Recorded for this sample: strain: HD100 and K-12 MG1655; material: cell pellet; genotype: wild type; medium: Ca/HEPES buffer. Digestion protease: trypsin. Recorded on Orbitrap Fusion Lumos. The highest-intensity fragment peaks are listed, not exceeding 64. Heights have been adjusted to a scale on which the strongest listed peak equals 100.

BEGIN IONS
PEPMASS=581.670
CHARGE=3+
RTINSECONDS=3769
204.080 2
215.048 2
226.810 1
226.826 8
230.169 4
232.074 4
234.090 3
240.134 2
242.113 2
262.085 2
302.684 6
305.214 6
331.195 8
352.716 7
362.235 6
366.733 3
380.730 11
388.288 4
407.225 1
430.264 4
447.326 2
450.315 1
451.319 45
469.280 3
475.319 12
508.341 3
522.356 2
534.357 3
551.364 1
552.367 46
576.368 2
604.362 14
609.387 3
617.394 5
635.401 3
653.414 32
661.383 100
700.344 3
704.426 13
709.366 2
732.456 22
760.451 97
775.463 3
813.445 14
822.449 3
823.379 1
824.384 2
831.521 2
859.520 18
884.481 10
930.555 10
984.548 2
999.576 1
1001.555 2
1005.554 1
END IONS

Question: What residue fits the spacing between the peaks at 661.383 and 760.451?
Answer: Gap of 99.068 observed, consistent with residue mass 99.068 for valine (V).

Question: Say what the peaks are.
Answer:
| m/z | ion |
|---|---|
| 451.319 | y_1 |
| 552.367 | y_2 |
| 653.414 | y_3 |
| 813.445 | y_4 |
| 407.225 | y_4 2+ |
| 884.481 | y_5 |
| 362.235 | b_1 |
| 475.319 | b_2 |
| 604.362 | b_3 |
| 661.383 | b_4 |
| 760.451 | b_5 |
| 859.520 | b_6 |
| 930.555 | b_7 |
| 534.357 | y_2-H2O |
| 635.401 | y_3-H2O |
| 447.326 | a_2 |
| 576.368 | a_3 |
| 732.456 | a_5 |
| 831.521 | a_6 |
| 204.080 | internal AC[+57.0215]-CO |
| 232.074 | internal AC[+57.0215] |
| 234.090 | internal C[+57.0215]T-CO |
| 262.085 | internal C[+57.0215]T |
| 305.214 | tag ion |

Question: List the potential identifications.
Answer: [+304.2071]-GLEGVVAC[+57.0215]TTK[+304.2071]
How sure: firm, 99%
Runners-up: none